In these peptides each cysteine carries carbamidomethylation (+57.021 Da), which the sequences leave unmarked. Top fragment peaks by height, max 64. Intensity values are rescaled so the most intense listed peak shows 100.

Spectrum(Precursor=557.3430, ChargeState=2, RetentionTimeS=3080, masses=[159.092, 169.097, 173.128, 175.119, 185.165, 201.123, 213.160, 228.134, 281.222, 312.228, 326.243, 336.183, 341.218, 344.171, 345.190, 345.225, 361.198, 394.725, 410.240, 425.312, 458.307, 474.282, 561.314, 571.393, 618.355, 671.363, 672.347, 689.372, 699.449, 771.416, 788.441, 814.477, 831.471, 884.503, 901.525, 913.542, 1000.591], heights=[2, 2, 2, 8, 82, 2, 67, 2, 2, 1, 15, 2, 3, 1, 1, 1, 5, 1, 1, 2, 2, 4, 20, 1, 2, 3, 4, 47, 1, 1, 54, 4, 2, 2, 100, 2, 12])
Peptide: IVIVQSLWR [99%]
Modified residues: none | Theoretical neutral mass: 1112.6706 Da | Explained intensity: 96% | Bond coverage: 8 of 8 | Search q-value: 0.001 | Order taken from the database: none
Explained peaks: 159.092 is Imm-W, 173.128 is int SL-CO, 175.119 is y1, 185.165 is a2, 201.123 is int SL, 213.160 is b2, 228.134 is int VQ, 312.228 is int VIV, 326.243 is b3, 336.183 is y5-H2O++, 341.218 is int IVQ, 344.171 is y2-NH3, 345.190 is y5++, 361.198 is y2, 394.725 is y6++, 425.312 is b4, 474.282 is y3, 561.314 is y4, 671.363 is y5-H2O, 672.347 is y5-NH3, 689.372 is y5, 771.416 is y6-NH3, 788.441 is y6, 884.503 is y7-NH3, 901.525 is y7, 1000.591 is y8

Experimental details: Mycelia grown in YEPD, lysed in urea buffer, TCA/acetone precipitated, trypsin digested, high-pH reverse-phase fractionated, anti-lactyllysine immunoaffinity enriched; nanoLC C18 reversed-phase, Q Exactive Orbitrap data-dependent MS/MS. Recorded for this sample: organism: Botrytis cinerea; strain: B05.10; material: mycelium; genotype: wild type; medium: YEPD; extract: anti-lactyllysine enriched tryptic peptides. The protein sample was treated with trypsin for digestion. The fragmentation method was HCD, and the measurements were made on Q Exactive HF.